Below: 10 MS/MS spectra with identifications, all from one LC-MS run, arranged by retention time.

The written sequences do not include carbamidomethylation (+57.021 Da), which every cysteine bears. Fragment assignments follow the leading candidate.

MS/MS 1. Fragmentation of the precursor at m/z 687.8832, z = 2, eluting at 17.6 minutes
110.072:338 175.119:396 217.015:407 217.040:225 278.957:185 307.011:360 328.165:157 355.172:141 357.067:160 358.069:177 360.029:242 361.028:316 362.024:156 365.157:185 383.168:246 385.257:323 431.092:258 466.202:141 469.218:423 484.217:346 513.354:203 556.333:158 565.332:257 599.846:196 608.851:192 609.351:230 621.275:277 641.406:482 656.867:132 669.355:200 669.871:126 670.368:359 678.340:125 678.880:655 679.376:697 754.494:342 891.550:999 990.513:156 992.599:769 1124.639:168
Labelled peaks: 175.12 y1, 385.26 y3, 513.35 y4, 641.41 y5, 754.49 y6, 891.55 y7, 992.60 y8, 565.33 y9 2+, 608.85 y10 2+, 383.17 b4, 484.22 b5, 621.28 b6, 990.51 b9, 556.33 y9-H2O 2+, 599.85 y10-H2O 2+, 365.16 b4-H2O, 466.20 b5-H2O, 355.17 a4, 678.88 prec-H2O 2+, 679.38 prec-NH3 2+, 110.07 imm(H), 609.35 y10 2+ iso1
Leading candidate: SASHTHIQKPLR [very high, 99%]
Formula: C59H99N21O17
Theoretical neutral mass: 1373.7528 Da
Mass error: -0.7 ppm
Species: Mus musculus
Order not shown by the fragments: S1-A2, P10-L11

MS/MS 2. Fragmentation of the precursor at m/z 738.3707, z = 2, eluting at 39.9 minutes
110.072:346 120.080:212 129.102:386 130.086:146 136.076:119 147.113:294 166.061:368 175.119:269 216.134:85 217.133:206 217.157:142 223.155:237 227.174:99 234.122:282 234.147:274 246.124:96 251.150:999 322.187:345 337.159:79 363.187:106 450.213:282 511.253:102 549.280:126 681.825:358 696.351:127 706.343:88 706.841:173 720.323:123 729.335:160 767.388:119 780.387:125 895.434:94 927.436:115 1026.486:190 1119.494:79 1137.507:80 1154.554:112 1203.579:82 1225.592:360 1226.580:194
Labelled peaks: 147.11 y1, 234.15 y2, 363.19 y3, 450.21 y4, 549.28 y5, 696.35 y6, 767.39 y7, 1026.49 y9, 1154.55 y10, 1225.59 y11, 681.83 y12 2+, 251.15 b2, 322.19 b3, 780.39 b7, 927.44 b8, 129.10 y1-H2O, 130.09 y1-NH3, 216.13 y2-H2O, 1137.51 y10-NH3, 223.16 a2, 337.16 int HAQ, 110.07 imm(H), 120.08 imm(F)
Leading candidate: LHAQMQAFVSESK [very high, 99%]
Formula: C64H102N18O20S
Theoretical neutral mass: 1474.7238 Da
Mass error: +2.0 ppm
Species: Mus musculus
Order not shown by the fragments: M5-Q6

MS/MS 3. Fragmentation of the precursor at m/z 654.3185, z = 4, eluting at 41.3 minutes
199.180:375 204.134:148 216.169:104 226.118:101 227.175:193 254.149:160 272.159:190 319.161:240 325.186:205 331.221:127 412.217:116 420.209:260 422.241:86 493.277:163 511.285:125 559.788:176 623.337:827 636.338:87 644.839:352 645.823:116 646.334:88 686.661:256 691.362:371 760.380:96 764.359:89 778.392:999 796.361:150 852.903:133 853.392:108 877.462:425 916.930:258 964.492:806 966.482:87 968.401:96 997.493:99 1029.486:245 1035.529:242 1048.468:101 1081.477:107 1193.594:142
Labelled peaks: 331.22 y2, 796.36 y13 2+, 852.90 y14 2+, 916.93 y16 2+, 1029.49 y18 2+, 686.66 y18 3+, 227.18 b2, 764.36 y13-CH4SO 2+, 997.49 y18-CH4SO 2+, 636.34 b7-H2O, 199.18 a2
Leading candidate: IISGGEPQGALTSTM(ox)THNEDLDRR [high, 90%]
Formula: C106H176N34O41S
Theoretical neutral mass: 2613.2453 Da
Mass error: -0.2 ppm
Species: Mus musculus
Order not shown by the fragments: S3-E6, P7-Q8, G9-A10, T12-D22

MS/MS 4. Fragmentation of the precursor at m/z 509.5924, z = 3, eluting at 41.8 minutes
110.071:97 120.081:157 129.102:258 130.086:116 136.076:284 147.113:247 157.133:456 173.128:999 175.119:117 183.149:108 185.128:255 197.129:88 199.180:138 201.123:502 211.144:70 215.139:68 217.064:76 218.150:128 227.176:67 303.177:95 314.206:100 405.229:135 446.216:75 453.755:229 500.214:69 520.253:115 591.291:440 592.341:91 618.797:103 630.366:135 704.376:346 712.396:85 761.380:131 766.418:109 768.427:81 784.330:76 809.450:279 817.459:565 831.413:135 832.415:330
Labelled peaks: 147.11 y1, 218.15 y2, 784.33 b6, 591.29 b10 2+, 129.10 y1-H2O, 130.09 y1-NH3, 201.12 y2-NH3, 110.07 imm(H)
Leading candidate: M(ox)EHQLELGNLQAK [high, 90%]
Formula: C64H107N19O22S
Theoretical neutral mass: 1525.7559 Da
Mass error: -0.3 ppm
Order not shown by the fragments: M1-E6, L7-L10
Apparently also in the isolation window: TVLIACNVK [z=2] - 314.21 b3, 520.25 y4, 704.38 y6, 817.46 y7

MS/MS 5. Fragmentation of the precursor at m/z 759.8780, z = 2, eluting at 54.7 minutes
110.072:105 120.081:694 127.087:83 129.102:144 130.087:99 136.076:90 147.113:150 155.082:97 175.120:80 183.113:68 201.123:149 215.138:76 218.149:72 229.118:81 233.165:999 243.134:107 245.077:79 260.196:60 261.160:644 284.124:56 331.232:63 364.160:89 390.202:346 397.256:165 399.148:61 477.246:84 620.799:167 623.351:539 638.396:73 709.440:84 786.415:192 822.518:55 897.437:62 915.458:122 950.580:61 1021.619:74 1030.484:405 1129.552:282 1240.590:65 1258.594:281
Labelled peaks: 147.11 y1, 260.20 y2, 397.26 y3, 623.35 y5, 786.42 y6, 915.46 y7, 1030.48 y8, 1129.55 y9, 1258.59 y10, 261.16 b2, 390.20 b3, 129.10 y1-H2O, 130.09 y1-NH3, 1240.59 y10-H2O, 620.80 y10-H2O 2+, 233.17 a2, 201.12 int EV-CO, 215.14 int LE-CO, 229.12 int EV, 243.13 int LE, 245.08 int DE, 364.16 int PEH, 477.25 int PEHI, 110.07 imm(H), 120.08 imm(F), 136.08 imm(Y)
Leading candidate: FLEVDEYPEHIK [very high, 99%]
Formula: C71H103N15O22
Theoretical neutral mass: 1517.7402 Da
Mass error: +0.8 ppm
Species: Mus musculus
Order not shown by the fragments: F1-L2, P8-E9

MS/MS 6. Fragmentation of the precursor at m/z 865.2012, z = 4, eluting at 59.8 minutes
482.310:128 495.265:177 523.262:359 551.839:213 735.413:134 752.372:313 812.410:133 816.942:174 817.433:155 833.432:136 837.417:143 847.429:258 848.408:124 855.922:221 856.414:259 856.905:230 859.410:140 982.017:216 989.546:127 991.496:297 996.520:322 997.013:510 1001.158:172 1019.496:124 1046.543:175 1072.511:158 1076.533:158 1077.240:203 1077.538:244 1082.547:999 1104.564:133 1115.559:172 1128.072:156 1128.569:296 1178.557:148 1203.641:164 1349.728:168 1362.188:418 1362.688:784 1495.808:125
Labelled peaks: 482.31 y4, 551.84 y9 2+, 1495.81 y12, 816.94 y13 2+, 982.02 y16 2+, 1046.54 y17 2+, 1128.07 y18 2+, 752.37 y18 3+, 1362.19 y24 2+, 1082.55 y29 3+, 1115.56 y30 3+, 735.41 b7, 1104.56 b12, 1203.64 b13, 1178.56 b22 2+, 1128.57 y18 2+ iso1, 1362.69 y24 2+ iso1
Leading candidate: LVSGIQHPGSAGVYETTQHFMDIKEHLHVVK [high, 90%]
Formula: C155H241N43O45S
Theoretical neutral mass: 3456.7612 Da
Mass error: +4.2 ppm
Species: Mus musculus
Order not shown by the fragments: S3-H7, P8-G12, T16-Q18, F20-D22, I23-L27, H28-K31

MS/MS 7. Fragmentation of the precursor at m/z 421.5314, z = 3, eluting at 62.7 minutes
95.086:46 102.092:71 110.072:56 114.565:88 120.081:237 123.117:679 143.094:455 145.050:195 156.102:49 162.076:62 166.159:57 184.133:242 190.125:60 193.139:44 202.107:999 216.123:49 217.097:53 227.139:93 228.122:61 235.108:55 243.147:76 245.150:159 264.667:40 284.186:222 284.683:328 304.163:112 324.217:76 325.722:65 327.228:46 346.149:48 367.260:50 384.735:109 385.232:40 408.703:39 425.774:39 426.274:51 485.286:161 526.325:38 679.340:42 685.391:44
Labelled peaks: 304.16 y2, 679.34 y5, 408.70 y6 2+, 235.11 a2, 110.07 imm(H), 120.08 imm(F)
Leading candidate: FDPSHFLDER [high, 90%]
Formula: C57H79N15O18
Theoretical neutral mass: 1261.5728 Da
Mass error: -0.3 ppm
Species: Mus musculus
Order not shown by the fragments: F1-S4, F6-D8, E9-R10

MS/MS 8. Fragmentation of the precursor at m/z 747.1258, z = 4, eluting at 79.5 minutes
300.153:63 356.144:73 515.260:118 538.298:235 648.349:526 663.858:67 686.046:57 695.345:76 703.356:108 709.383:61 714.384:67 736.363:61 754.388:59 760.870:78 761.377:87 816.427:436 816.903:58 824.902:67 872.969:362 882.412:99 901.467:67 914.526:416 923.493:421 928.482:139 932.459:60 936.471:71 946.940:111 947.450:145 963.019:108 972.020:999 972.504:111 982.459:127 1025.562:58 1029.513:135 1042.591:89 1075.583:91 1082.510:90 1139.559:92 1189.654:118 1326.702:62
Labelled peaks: 1075.58 y8, 538.30 y8 2+, 703.36 y11 2+, 760.87 y12 2+, 824.90 y13 2+, 882.41 y14 2+, 946.94 y15 2+, 982.46 y16 2+, 1082.51 y18 2+, 709.38 b7, 761.38 y12 2+ iso1, 947.45 y15 2+ iso1
Leading candidate: LGIDNPVLSLAEDQDQSDPWNLHRPR [high, 90%]
Formula: C129H201N39O43
Theoretical neutral mass: 2984.4740 Da
Mass error: +0.0 ppm
Species: Mus musculus
Order not shown by the fragments: L1-V7, S9-L10, Q16-D18, P19-R26
Apparently also in the isolation window: ADLPTLGFTHFQPAQLTTVGK [z=3] - 300.15 b3, 914.53 y9, 1042.59 y10, 1189.65 y11

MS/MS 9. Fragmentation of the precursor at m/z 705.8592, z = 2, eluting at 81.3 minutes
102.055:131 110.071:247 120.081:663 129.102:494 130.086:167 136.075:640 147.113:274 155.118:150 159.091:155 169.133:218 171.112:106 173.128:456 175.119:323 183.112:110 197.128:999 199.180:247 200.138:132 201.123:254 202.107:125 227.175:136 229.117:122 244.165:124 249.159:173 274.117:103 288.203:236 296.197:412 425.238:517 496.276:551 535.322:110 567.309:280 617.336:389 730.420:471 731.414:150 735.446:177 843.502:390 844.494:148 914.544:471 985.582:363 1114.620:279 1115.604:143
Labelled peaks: 147.11 y1, 535.32 y4, 201.12 b2, 129.10 y1-H2O, 130.09 y1-NH3, 183.11 b2-H2O, 173.13 a2, 120.08 imm(F), 159.09 imm(W)
Leading candidate: SLDWQM(ox)VFLQK [high, 90%]
Formula: C65H99N15O18S
Theoretical neutral mass: 1409.7013 Da
Mass error: +1.8 ppm
Species: Mus musculus
Order not shown by the fragments: S1-L2, D3-V7, F8-Q10

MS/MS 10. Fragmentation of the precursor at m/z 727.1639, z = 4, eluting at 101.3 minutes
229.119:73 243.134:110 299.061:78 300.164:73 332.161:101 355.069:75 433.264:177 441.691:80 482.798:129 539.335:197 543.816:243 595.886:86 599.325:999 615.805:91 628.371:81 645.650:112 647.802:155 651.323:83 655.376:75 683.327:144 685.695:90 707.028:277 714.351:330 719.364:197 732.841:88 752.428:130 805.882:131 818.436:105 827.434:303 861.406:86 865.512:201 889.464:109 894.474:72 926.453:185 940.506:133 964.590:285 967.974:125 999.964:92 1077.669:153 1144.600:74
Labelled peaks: 599.33 y5, 300.16 y5 2+, 714.35 y6, 827.43 y7, 940.51 y8, 1144.60 y10, 752.43 b8, 865.51 b9, 433.26 b9 2+, 964.59 b10, 482.80 b10 2+, 1077.67 b11, 539.34 b11 2+, 595.89 b12 2+, 229.12 int ID, 243.13 int LE
Leading candidate: GVLRPGTALVLLEAQAATGFIIDPVNNR [high, 90%]
Formula: C130H217N37O38
Theoretical neutral mass: 2904.6185 Da
Mass error: +2.7 ppm
Species: Mus musculus
Order not shown by the fragments: G1-A8, E13-T18, G19-F20, P24-R28

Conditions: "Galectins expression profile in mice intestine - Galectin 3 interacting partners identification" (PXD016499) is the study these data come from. Sample organism: Mus musculus. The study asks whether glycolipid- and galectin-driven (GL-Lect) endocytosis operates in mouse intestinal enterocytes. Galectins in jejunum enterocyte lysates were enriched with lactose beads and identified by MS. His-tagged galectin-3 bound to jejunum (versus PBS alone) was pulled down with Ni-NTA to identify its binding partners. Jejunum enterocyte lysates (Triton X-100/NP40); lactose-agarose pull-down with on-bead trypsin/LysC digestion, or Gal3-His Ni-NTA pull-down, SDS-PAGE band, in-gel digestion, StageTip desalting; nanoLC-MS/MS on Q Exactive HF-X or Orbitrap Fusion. Conditions of this sample: strain: C57BL/6; material: jejunum enterocytes. The proteins were cleaved with trypsin. These are HCD spectra.